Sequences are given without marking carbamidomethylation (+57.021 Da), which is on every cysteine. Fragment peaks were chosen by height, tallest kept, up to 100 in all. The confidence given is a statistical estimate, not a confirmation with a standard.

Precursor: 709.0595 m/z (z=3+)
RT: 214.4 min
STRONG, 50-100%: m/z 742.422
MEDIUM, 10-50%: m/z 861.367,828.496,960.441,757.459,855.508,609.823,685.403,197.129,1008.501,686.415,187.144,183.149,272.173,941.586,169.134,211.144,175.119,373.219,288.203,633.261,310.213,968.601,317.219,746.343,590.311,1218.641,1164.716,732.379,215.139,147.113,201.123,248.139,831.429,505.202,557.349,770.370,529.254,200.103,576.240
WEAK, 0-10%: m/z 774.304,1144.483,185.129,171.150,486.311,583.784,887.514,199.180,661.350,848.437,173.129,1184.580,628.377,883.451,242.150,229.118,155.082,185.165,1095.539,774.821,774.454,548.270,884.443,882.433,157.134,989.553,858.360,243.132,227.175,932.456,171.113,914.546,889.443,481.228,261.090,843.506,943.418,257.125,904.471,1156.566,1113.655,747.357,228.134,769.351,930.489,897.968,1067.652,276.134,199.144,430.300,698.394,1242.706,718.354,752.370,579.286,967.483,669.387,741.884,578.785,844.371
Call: GAAGSDPTLLETALAAQQLGLK, secure
Chemical formula: C92H157N25O32
Intensity explained: 17%
Cleavages seen: 12 of 21
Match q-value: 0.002
Order not fixed by the main ion series: G1-A3, S5-L9, T12-A13, G20-L21
Peak labels:
| m/z | ion |
|---|---|
| 147.113 | y1 |
| 200.103 | b3 |
| 257.125 | b4 |
| 317.219 | y3 |
| 430.300 | y4 |
| 669.387 | y6-NH3 |
| 686.415 | y6 |
| 757.459 | y7 |
| 770.370 | b9 |
| 828.496 | y8 |
| 883.451 | b10 |
| 941.586 | y9 |
| 1095.539 | b12-H2O |
| 1113.655 | y11 |
| 1184.580 | b13 |
| 1242.706 | y12 |

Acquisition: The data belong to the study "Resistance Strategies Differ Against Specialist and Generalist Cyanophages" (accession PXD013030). Recorded for this sample: organism: Synechococcus; treatment: cyanophage infection. The protease here was trypsin. Note that the data were acquired on Q Exactive with HCD fragmentation.